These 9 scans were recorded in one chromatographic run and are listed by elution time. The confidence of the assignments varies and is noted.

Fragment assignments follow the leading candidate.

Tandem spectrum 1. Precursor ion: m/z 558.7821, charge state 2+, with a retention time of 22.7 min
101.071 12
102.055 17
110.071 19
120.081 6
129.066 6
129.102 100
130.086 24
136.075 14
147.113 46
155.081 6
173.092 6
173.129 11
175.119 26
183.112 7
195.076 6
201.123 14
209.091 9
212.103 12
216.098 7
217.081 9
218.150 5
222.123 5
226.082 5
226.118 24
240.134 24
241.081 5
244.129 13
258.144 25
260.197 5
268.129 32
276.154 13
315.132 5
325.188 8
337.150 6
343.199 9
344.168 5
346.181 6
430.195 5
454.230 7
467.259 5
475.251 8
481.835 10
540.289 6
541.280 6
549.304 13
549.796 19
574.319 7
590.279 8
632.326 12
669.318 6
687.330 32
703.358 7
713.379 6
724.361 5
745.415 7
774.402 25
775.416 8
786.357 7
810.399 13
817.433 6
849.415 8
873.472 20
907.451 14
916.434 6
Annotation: 147.113 [y1 +K] | 218.150 [y2 +A] | 475.251 [y5 +GEA] | 590.279 [y6 +N[+0.9840]] | 687.330 [y7 +P] | 344.168 [y7++] | 916.434 [y10 +GAT] | 201.123 [b2 +LS] | 258.144 [b3 +G] | 129.102 [y1-H2O] | 130.086 [y1-NH3] | 669.318 [y7-H2O] | 183.112 [b2-H2O] | 240.134 [b3-H2O] | 173.129 [a2] | 216.098 [SGA internal] | 102.055 [immonium E]
Candidates, best first:
1. LSGATPN[+0.9840]GEAAK: 0.98
Modified residues: deamidation on N7 | Intensity explained: 42% | Protein: Liprin-beta-2 (PPFIBP2, Q8ND30) | Measured neutral mass: 1115.550 Da

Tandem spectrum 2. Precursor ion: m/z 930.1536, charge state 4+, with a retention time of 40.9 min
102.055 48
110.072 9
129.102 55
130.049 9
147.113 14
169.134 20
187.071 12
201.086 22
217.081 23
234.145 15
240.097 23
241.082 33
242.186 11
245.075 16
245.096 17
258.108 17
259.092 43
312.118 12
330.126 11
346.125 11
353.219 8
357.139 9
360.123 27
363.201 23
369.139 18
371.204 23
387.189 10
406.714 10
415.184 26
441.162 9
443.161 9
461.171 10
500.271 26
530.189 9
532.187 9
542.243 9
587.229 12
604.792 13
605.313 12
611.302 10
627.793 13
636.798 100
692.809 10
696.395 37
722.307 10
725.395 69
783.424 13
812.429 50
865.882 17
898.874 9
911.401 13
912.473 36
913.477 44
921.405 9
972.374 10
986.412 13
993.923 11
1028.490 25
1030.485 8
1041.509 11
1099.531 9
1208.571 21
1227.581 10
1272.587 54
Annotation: 147.113 [y1 +K] | 234.145 [y2 +S] | 371.204 [y3 +H] | 725.395 [y7] | 363.201 [y7++] | 812.429 [y8 +S] | 406.714 [y8++] | 913.477 [y9 +T] | 1028.490 [y10 +D] | 1272.587 [y12 +PM[+15.9949]] | 636.798 [y12++] | 865.882 [y16++] | 242.186 [b2 +IK] | 500.271 [b4 +EE] | 696.395 [b6 +PV] | 783.424 [b7 +S] | 912.473 [b8 +E] | 1041.509 [b9 +E] | 1227.581 [b11 +GE] | 993.923 [b17++] | 129.102 [y1-H2O] | 627.793 [y12-H2O++] | 692.809 [y13-NH3++] | 921.405 [y17-H2O++] | 353.219 [b3-H2O] | 187.071 [EG internal] | 201.086 [EA internal] | 217.081 [SE internal] | 240.097 [EQ-H2O internal] | 241.082 [EE-H2O internal] | 245.075 [ED internal] | 245.096 [PM[+15.9949] internal] | 258.108 [EQ internal] | 259.092 [EE internal] | 312.118 [EAE-H2O internal] | 330.126 [EAE internal] | 346.125 [SEE internal] | 360.123 [PM[+15.9949]D internal] | 387.189 [KEE internal] | 461.171 [PM[+15.9949]DT internal] | 542.243 [PVSEE internal] | 102.055 [immonium E] | 110.072 [immonium H]
Candidates, best first:
1. IKEEPVSEEGEEDEEQEAEEEPM[+15.9949]DTSPSGLHSK selected as M+1: 0.98
Modified residues: oxidation on M23 | Intensity explained: 80% | Protein: DNA-directed RNA polymerase III subunit RPC5 (POLR3E, Q9NVU0) | Measured neutral mass: 3716.585 Da (M+1 peak)

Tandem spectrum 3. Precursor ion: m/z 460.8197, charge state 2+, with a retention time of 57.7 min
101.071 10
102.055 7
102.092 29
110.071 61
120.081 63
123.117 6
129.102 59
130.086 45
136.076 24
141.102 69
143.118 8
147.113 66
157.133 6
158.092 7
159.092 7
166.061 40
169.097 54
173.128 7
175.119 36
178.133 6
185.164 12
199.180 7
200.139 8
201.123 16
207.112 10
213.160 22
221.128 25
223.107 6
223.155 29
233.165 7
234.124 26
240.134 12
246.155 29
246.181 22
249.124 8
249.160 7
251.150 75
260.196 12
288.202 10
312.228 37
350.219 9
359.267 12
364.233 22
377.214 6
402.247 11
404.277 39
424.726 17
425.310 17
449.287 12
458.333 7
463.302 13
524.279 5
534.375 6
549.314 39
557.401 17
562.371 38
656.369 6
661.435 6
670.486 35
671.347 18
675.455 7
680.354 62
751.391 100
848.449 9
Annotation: 147.113 [y1 +K] | 246.181 [y2 +V] | 359.267 [y3 +L] | 458.333 [y4 +V] | 557.401 [y5 +V] | 670.486 [y6 +L] | 404.277 [y7++ +H] | 251.150 [b2 +IH] | 364.233 [b3 +L] | 463.302 [b4 +V] | 562.371 [b5 +V] | 675.455 [b6 +L] | 129.102 [y1-H2O] | 130.086 [y1-NH3] | 223.155 [a2] | 534.375 [a5] | 312.228 [LVV internal] | 350.219 [HLV internal] | 425.310 [LVVL internal] | 449.287 [HLVV internal] | 110.071 [immonium H]
Candidates, best first:
1. IHLVVLVK: 0.99
Modified residues: none | Intensity explained: 42% | Protein: Coxsackievirus and adenovirus receptor (CXADR, P78310) | Measured neutral mass: 919.625 Da

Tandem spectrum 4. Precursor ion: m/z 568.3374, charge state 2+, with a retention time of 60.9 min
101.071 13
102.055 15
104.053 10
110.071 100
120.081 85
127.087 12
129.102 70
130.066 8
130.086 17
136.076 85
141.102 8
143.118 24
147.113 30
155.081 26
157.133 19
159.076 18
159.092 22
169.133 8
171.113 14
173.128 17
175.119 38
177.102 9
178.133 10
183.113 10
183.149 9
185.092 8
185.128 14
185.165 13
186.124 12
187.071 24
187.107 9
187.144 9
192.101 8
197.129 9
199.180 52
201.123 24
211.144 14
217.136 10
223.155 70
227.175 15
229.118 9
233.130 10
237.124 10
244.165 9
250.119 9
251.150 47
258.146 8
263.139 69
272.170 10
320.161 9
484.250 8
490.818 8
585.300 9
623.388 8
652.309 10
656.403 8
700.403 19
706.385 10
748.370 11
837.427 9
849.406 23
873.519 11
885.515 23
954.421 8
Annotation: none made
Candidates, best first: no peptide assigned
Measured neutral mass: 1134.660 Da

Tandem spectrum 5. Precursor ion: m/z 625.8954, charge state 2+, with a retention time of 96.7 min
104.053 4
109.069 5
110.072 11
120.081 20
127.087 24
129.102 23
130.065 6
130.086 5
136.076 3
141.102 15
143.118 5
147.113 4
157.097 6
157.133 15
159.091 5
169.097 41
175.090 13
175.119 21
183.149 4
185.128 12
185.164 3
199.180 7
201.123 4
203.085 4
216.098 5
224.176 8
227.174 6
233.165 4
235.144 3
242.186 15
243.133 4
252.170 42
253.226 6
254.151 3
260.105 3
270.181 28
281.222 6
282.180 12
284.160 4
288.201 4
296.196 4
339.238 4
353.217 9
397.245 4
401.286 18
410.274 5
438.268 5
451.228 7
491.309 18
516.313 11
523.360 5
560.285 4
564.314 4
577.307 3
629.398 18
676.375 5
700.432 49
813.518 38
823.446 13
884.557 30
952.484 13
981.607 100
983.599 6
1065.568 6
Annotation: 175.119 [y1 +R] | 288.201 [y2 +L] | 401.286 [y3 +L] | 516.313 [y4 +D] | 629.398 [y5 +L] | 700.432 [y6 +A] | 813.518 [y7 +I] | 884.557 [y8 +A] | 981.607 [y9 +P] | 491.309 [y9++] | 157.097 [b1 +[+27.9949]-K] | 270.181 [b2 +L] | 438.268 [b4 +PA] | 252.170 [b2-H2O] | 129.102 [a1] | 242.186 [a2] | 339.238 [a3] | 410.274 [a4] | 141.102 [PA-CO internal] | 157.133 [AI-CO internal] | 169.097 [PA internal] | 185.128 [AI internal] | 199.180 [LL-CO internal] | 227.174 [LL internal] | 282.180 [LPA internal] | 353.217 [PAIA internal]
Candidates, best first:
1. [+27.9949]-KLPAIALDLLR: 0.50
2. K[+27.9949]LPAIALDLLR: 0.40
3. other: 0.10
Protein: Myb-binding protein 1A (MYBBP1A, Q9BQG0) | Measured neutral mass: 1249.776 Da

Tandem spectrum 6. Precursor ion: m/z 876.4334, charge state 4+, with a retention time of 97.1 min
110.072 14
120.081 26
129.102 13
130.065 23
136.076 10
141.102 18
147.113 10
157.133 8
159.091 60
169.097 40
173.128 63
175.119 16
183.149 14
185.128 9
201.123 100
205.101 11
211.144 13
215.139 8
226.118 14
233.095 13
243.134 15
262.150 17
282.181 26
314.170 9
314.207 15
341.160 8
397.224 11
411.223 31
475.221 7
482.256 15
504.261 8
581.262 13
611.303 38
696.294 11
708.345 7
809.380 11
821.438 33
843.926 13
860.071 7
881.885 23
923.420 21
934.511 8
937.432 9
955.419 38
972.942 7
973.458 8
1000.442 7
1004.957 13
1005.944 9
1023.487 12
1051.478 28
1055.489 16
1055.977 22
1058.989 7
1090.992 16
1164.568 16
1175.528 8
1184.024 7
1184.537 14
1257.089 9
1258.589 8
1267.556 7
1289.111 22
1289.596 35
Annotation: 175.119 [y1 +R] | 1000.442 [y8] | 881.885 [y15++] | 955.419 [y16++ +F] | 1004.957 [y17++ +V] | 1055.489 [y18++ +T] | 1090.992 [y19++ +A] | 1184.024 [y20++ +W] | 1289.111 [y22++ +PL] | 201.123 [b2 +SL] | 314.207 [b3 +L] | 923.420 [y16-CH4SO++] | 1175.528 [y20-NH3++] | 173.128 [a2] | 282.181 [LPA internal] | 314.170 [ALE internal] | 397.224 [PLW internal] | 411.223 [PALE internal] | 611.303 [PALEAE internal] | 110.072 [immonium H] | 120.081 [immonium F] | 136.076 [immonium Y] | 159.091 [immonium W]
Candidates, best first:
1. SLLPALEAEPLWATVFGSQSHHEVTM[+15.9949]SYPMR selected as M+2: 0.55
2. SLLPALEAEPLWATVFGSQSHHEVTMSYPM[+15.9949]R selected as M+2: 0.30
Protein: N-sulphoglucosamine sulphohydrolase (SGSH, P51688) | Measured neutral mass: 3501.704 Da (M+2 peak)

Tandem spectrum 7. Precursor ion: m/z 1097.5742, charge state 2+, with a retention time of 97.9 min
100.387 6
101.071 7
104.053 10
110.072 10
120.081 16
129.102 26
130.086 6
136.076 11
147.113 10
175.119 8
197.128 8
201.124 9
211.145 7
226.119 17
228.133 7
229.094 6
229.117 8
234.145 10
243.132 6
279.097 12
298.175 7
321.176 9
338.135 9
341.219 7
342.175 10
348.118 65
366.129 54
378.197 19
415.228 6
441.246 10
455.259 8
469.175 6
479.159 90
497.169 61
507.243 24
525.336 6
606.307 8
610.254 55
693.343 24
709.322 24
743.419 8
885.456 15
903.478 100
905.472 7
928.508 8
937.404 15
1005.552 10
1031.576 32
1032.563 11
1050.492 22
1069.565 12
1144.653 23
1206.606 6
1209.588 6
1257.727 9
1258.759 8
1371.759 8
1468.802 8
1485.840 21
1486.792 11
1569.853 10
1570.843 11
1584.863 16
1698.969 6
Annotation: 147.113 [y1 +K] | 234.145 [y2 +S] | 321.176 [y3 +S] | 378.197 [y4 +G] | 507.243 [y5 +E] | 606.307 [y6 +V] | 693.343 [y7 +S] | 903.478 [y9 +PI] | 1031.576 [y10 +K] | 1144.653 [y11 +L] | 1257.727 [y12 +L] | 1485.840 [y14 +NN] | 743.419 [y14++] | 279.097 [b2 +[+27.9949]-SY] | 366.129 [b3 +S] | 497.169 [b4 +M] | 610.254 [b5 +I] | 709.322 [b6 +V] | 937.404 [b8 +NN] | 1050.492 [b9 +L] | 129.102 [y1-H2O] | 130.086 [y1-NH3] | 885.456 [y9-H2O] | 1468.802 [y14-NH3] | 348.118 [b3-H2O] | 479.159 [b4-H2O] | 1570.843 [b14-H2O] | 338.135 [a3] | 469.175 [a4] | 201.124 [IS internal] | 211.145 [PI internal] | 228.133 [NL internal] | 229.094 [NN internal] | 229.117 [VE internal] | 298.175 [PIS internal] | 341.219 [NLL internal] | 342.175 [NNL internal] | 441.246 [IVNN internal] | 455.259 [NNLL internal] | 104.053 [immonium M] | 136.076 [immonium Y]
Candidates, best first:
1. [+27.9949]-SYSMIVNNLLKPISVEGSSK: 0.90
Modified residues: formylation on the N-terminus | Intensity explained: 81% | Protein: Calcyclin-binding protein (CACYBP, Q9HB71) | Measured neutral mass: 2193.134 Da

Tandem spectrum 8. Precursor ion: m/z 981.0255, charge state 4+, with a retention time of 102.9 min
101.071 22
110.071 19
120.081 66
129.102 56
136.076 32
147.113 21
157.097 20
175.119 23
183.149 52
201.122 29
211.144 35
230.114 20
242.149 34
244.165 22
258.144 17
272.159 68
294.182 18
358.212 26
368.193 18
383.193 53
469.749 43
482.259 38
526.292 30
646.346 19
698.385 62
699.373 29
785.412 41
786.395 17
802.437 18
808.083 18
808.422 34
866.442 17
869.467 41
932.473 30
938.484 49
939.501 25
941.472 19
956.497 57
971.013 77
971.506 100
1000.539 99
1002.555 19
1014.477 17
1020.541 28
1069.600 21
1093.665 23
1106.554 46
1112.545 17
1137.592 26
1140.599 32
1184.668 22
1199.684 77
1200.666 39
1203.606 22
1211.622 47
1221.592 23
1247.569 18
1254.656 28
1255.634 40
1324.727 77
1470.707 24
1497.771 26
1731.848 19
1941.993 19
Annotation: 147.113 [y1 +K] | 646.346 [y6] | 802.437 [y8 +GV] | 1000.539 [y10 +PT] | 1137.592 [y11 +H] | 1470.707 [y14 +AMM] | 971.013 [y18++] | 1020.541 [y19++ +V] | 1106.554 [y21++ +GD] | 1211.622 [y23++ +PL] | 808.083 [y23+++] | 699.373 [b7] | 869.467 [b9 +GI] | 956.497 [b10 +S] | 1069.600 [b11 +I] | 1140.599 [b12 +A] | 1254.656 [b14 +GG] | 1497.771 [b17 +VGS] | 129.102 [y1-H2O] | 258.144 [y2-NH3] | 358.212 [y3-H2O] | 785.412 [y8-NH3] | 938.484 [b10-H2O] | 469.749 [b10-H2O++] | 526.292 [b11-H2O++] | 157.097 [GV internal] | 183.149 [PL-CO internal] | 201.122 [SL internal] | 211.144 [PL internal] | 230.114 [QT internal] | 242.149 [IAG internal] | 272.159 [SIA internal] | 383.193 [PLGD internal] | 482.259 [PLGDV internal] | 101.071 [immonium Q] | 110.071 [immonium H] | 120.081 [immonium F] | 808.422 [y23+++ isotope]
Candidates, best first:
1. KGPTDSLGISIAGGVGSPLGDVPIFIAMMHPTGVAAQTQK selected as M+2: 0.90
Modified residues: none | Intensity explained: 63% | Protein: Multiple PDZ domain protein (MPDZ, O75970) | Measured neutral mass: 3920.073 Da (M+2 peak)

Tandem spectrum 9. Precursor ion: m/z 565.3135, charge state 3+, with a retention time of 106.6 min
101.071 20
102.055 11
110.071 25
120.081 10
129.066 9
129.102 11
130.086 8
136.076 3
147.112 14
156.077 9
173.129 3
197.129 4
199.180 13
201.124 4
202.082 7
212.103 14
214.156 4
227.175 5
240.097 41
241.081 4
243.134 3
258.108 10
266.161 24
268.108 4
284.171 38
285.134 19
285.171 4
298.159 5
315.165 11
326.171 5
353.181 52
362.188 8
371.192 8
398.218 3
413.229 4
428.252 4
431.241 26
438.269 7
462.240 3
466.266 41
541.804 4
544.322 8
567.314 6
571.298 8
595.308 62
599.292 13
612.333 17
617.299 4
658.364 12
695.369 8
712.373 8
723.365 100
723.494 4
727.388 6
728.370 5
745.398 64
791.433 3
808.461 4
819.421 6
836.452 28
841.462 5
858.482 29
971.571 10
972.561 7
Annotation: none made
Candidates, best first: unassigned
Measured neutral mass: 1692.919 Da

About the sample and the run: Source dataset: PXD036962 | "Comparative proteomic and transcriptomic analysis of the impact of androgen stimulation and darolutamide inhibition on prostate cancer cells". Sample origin: Homo sapiens. The sample: strain: VCaP; material: prostate cancer cell line. For digestion, trypsin was used. Instrument: Q Exactive Plus (fragmentation by HCD).